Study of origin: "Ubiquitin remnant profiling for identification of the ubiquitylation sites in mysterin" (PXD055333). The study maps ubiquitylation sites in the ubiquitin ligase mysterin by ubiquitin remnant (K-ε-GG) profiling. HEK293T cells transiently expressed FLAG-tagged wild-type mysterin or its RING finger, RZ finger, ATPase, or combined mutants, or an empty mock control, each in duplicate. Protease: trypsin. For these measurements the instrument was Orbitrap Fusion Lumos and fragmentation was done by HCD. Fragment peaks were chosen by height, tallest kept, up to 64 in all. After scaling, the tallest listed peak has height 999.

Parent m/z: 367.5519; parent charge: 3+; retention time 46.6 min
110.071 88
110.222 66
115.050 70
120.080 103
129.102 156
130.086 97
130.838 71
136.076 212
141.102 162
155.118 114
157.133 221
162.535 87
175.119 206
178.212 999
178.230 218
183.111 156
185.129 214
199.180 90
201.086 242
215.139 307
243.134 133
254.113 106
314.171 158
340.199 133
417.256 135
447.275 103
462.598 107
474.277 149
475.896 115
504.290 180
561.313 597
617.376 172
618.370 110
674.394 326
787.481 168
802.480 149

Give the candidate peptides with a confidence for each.
1. LAELLSGK(+114.04)R (confidence 0.99)

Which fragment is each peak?
157.133 is a2 | 175.119 is y1 | 185.129 is b2 | 314.171 is b3 | 417.256 is y2 | 474.277 is y3 | 561.313 is y4 | 674.394 is y5 | 787.481 is y6

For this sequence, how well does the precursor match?
A theoretical m/z of 367.5523 puts the error at -1.0 ppm.

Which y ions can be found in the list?
y1, y2, y3, y4, y5 and y6.

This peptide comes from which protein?
Calpain-15 (CAPN15, O75808), residues 286 to 294.

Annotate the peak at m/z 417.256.
Peak m/z 417.256 -> y2: the last 2 residues (KR), charge 1+.